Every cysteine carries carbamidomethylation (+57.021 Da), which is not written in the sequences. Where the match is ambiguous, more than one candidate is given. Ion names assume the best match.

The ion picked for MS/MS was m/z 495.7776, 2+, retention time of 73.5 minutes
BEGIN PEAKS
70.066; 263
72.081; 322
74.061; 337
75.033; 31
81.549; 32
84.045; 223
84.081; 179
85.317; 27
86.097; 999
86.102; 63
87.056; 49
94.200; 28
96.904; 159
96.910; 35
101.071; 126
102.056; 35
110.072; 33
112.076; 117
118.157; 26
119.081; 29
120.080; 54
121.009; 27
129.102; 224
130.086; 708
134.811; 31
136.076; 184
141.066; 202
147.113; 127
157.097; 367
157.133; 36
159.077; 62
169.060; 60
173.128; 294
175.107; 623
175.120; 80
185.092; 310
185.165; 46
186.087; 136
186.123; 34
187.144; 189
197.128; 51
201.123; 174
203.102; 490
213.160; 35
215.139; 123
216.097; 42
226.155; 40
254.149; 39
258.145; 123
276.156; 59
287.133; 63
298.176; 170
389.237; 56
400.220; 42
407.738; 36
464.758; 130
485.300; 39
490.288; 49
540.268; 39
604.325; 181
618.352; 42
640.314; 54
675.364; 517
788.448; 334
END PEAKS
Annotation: y1 +K (147.113), y2 +E (276.156), y3 +L (389.237), y4 +T (490.288), y5 +N (604.325), y6 +A (675.364), y7 +L (788.448), b2 +TT (203.102), y1-H2O (129.102), y1-NH3 (130.086), y2-H2O (258.145), b2-H2O (185.092), b3-H2O (298.176), a1 (74.061), a2 (175.107), int AN (186.087), int TL-CO (187.144), int TL-H2O (197.128), int TL (215.139), int NT (216.097), int ANT (287.133), int TLAN (400.220), imm(E-H2O) (84.045), imm(K-NH3) (84.081), imm(L/I) (86.097), imm(N) (87.056), imm(E) (102.056)
Peptide call: TTLANTLEK
Chance of being right: 0.99
Mods: none | Elemental formula: C42H75N11O16 | Calculated mass: 989.5393 Da | Mass error: +1.3 ppm | Share of listed intensity explained: 65% | Bonds covered: 7 of 8 | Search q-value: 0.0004 | Residues the ladder does not order: none

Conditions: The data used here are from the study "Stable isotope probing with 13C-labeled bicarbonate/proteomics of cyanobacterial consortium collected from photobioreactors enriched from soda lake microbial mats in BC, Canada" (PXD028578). Material from Phormidium sp. OSCR was analysed. Sample conditions: material: cell pellet; treatment: 13C-bicarbonate (2% 13C); setting: stirred photobioreactor, 16:8 h light:dark. Enzymatic digestion was performed using trypsin. These are HCD spectra acquired on Q Exactive.